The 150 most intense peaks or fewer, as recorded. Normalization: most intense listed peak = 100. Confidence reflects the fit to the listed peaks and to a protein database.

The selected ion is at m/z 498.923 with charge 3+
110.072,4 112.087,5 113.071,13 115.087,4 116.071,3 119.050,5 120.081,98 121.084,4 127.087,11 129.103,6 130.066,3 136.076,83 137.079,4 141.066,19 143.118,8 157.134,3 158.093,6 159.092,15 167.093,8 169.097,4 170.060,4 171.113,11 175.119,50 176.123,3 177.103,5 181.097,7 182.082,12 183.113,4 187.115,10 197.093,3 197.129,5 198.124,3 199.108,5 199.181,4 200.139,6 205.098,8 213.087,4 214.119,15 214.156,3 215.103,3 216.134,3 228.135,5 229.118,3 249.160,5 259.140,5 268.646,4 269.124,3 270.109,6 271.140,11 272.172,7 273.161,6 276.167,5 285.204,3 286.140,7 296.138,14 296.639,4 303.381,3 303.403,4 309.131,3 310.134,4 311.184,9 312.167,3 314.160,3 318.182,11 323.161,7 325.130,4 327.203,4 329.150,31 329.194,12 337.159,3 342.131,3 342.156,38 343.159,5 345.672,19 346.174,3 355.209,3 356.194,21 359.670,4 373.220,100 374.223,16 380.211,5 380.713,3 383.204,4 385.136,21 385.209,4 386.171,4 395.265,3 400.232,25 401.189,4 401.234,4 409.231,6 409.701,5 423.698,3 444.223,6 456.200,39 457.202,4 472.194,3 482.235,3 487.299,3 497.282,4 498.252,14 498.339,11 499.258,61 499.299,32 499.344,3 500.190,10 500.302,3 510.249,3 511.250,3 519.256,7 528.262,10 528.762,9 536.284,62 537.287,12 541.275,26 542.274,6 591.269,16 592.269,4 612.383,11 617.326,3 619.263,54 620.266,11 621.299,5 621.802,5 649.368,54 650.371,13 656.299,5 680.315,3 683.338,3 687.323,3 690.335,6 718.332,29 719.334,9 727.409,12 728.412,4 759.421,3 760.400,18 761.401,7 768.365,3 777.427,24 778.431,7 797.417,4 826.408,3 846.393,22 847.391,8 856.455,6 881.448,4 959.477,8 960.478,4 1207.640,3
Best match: [+57.0215]-FHNYVQLYPTR
Estimated probability: 0.50
Other possibilities: FH[+57.0215]NYVQLYPTR - 0.35
Precursor neutral mass: 1493.747 Da
Interpreted peaks (best match):
mz,ion
110.07,imm H
112.09,imm R-NH3
120.08,imm F
121.08,imm F 13C
136.08,imm Y
137.08,imm Y 13C
158.09,y1-NH3
171.11,PT-CO internal
175.12,y1
176.12,y1 13C
177.10,a1
181.10,PT-H2O internal
187.12,y3++
199.11,PT internal
200.14,VQ-CO internal
205.10,b1
228.14,VQ internal
259.14,y2-NH3
268.65,y4++
276.17,y2
310.13,b4++
314.16,a2
342.16,b2
343.16,b2 13C
355.21,y3-H2O
356.19,y3-NH3
359.67,b5++
373.22,y3
374.22,y3 13C
380.21,y6-H2O++
380.71,y6-H2O++ 13C
423.70,b6++
456.20,b3
457.20,b3 13C
519.26,y4-NH3
536.28,y4
537.29,y4 13C
591.27,a4
592.27,a4 13C
619.26,b4
620.27,b4 13C
649.37,y5
650.37,y5 13C
690.34,a5
718.33,b5
719.33,b5 13C
759.42,y6-H2O
760.40,y6-NH3
761.40,y6-NH3 13C
777.43,y6
778.43,y6 13C
846.39,b6
847.39,b6 13C
959.48,b7
960.48,b7 13C

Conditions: Organism: Methanococcus maripaludis. Experimental condition: strain: JJ (DSM 2067); genome: CP026606; material: cells; medium: McSe medium. Digestion enzyme: trypsin. The spectra come from Q Exactive, and fragmentation was by HCD.